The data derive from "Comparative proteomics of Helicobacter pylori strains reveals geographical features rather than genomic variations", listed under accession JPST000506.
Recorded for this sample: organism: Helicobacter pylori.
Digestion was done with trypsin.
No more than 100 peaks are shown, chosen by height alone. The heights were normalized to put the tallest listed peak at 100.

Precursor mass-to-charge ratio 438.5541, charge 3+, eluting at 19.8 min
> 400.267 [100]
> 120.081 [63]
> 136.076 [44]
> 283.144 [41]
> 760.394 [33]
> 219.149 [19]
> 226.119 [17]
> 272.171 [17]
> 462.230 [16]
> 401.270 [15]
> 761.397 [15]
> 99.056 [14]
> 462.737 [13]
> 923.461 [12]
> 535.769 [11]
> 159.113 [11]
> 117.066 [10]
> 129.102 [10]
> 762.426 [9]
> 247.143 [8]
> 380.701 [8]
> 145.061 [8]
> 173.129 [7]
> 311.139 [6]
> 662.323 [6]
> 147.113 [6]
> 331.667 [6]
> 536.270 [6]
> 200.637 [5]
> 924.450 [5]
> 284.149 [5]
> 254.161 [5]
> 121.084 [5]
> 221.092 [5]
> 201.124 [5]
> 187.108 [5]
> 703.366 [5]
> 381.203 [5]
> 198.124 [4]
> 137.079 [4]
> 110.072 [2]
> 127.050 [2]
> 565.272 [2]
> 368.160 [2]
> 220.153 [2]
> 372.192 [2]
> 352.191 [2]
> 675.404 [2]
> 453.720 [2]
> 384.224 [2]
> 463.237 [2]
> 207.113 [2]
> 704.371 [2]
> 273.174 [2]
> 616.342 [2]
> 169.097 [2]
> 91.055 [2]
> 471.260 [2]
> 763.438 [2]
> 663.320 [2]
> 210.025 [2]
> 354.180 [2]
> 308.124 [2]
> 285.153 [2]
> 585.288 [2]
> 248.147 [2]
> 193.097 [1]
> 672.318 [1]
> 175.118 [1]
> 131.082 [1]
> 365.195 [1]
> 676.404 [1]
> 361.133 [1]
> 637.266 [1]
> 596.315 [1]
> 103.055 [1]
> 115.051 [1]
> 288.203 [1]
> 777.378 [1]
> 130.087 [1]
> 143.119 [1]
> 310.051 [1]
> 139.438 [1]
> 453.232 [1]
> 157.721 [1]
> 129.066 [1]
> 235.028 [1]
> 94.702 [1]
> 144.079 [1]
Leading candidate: GSVFYGSTDPRK
Est. probability: 99%
Modified residues: none; Monoisotopic mass: 1312.6412 Da; Intensity explained: 81%; Measured neutral mass: 1312.640 Da
Annotation: 147.113 (y1) | 400.267 (y3) | 200.637 (y3^2) | 616.342 (y5) | 352.191 (y6^2) | 760.394 (y7) | 380.701 (y7^2) | 923.461 (y8) | 462.230 (y8^2) | 535.769 (y9^2) | 145.061 (b2) | 129.102 (y1-H2O) | 130.087 (y1-NH3) | 372.192 (y7-NH3^2) | 453.232 (y8-H2O^2) | 453.720 (y8-NH3^2) | 127.050 (b2-H2O) | 226.119 (b3-H2O) | 117.066 (a2) | 159.113 (internal SV-CO) | 169.097 (internal SV-H2O) | 187.108 (internal SV) | 193.097 (internal YG-CO) | 219.149 (internal VF-CO) | 221.092 (internal YG) | 247.143 (internal VF) | 254.161 (internal PR) | 283.144 (internal FY-CO) | 308.124 (internal YGS) | 311.139 (internal FY) | 361.133 (internal GSTD) | 368.160 (internal FYG) | 120.081 (immonium F) | 136.076 (immonium Y) | 121.084 (immonium F+i) | 137.079 (immonium Y+i) | 220.153 (internal VF-CO+i) | 248.147 (internal VF+i) | 284.149 (internal FY-CO+i) | 285.153 (internal FY-CO+2i) | 381.203 (y7^2+i) | 401.270 (y3+i) | 462.737 (y8^2+i) | 463.237 (y8^2+2i) | 536.270 (y9^2+i) | 761.397 (y7+i)